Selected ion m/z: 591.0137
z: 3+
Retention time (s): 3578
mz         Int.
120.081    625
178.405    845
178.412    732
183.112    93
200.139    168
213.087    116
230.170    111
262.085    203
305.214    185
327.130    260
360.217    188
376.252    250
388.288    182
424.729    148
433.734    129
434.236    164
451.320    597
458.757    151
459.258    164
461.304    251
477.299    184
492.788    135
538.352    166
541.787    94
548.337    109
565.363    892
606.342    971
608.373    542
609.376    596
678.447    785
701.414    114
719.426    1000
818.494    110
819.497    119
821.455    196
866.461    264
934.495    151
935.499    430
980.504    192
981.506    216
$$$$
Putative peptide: [TMTpro]-ATELM[Oxidation]NILNK[TMTpro] [almost certain]
Modified residues: a TMTpro tag on the N-terminus, oxidation on M5 and a TMTpro tag on K10; Monoisotopic mass: 1770.0207 Da; Precursor error: -0.8 ppm; Matched intensity: 46%; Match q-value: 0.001; From protein: Calpain small subunit 1 (CAPNS1, P04632); Location: 117-126; Neutral mass: 1770.019 Da
Marked peaks: 262.085 internal M[Oxidation]N, 305.214 intact tag, 376.252 b(1), 451.320 y(1), 477.299 b(2), 548.337 y(2)-NH3, 565.363 y(2), 606.342 b(3), 678.447 y(3), 701.414 b(4)-H2O, 719.426 b(4), 866.461 b(5), 980.504 b(6), 981.506 b(6) iso1

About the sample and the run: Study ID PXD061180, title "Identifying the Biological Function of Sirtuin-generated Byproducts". The sample comes from Homo sapiens. The proteins had been digested by trypsin. Fragmentation by HCD; spectra measured on Orbitrap Fusion Lumos.